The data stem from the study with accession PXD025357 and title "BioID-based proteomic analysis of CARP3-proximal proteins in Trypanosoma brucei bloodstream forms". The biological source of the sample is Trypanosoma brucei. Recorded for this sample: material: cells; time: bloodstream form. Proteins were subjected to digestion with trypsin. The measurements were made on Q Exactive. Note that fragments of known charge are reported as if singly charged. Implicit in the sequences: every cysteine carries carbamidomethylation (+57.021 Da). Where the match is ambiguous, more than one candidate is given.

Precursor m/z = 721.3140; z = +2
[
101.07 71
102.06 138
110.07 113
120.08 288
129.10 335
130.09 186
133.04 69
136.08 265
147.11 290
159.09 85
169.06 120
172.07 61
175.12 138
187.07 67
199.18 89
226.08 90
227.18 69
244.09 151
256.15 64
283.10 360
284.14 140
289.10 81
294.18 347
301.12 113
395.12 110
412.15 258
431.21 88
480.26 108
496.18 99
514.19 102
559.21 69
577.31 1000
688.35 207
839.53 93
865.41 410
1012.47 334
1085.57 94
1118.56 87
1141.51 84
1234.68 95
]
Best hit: EGNEFCQPWFK
ID confidence: high
Alternatives: none found
Chemical formula: C66H88N16O19S; Theoretical neutral mass: 1440.6132 Da; Mass error: +0.1 ppm; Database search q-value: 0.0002; Source protein: Protein transport protein Sec13, putative (Tb10.61.2630, Q388I4); Precursor neutral mass: 1440.613 Da; Residues the ladder does not order: E1-G2, C6-Q7
Marked peaks: y1+ 147.11; y2+ 294.18; y3+ 480.26; y4+ 577.31; y6+ 865.41; y7+ 1012.47; y8+ 1141.51; b2+ 187.07; b3+ 301.12; y1-H2O+ 129.10; y1-NH3+ 130.09; y5-NH3+ 688.35; b2-H2O+ 169.06; b3-H2O+ 283.10; b4-H2O+ 412.15; b5-H2O+ 559.21; a1+ 102.06; internal-GN 172.07; internal-NE-H2O 226.08; internal-NE 244.09; internal-PW-CO 256.15; internal-PW 284.14; internal-CQ 289.10; internal-PWF 431.21; Q immonium 101.07; F immonium 120.08; C(cam) immonium 133.04; W immonium 159.09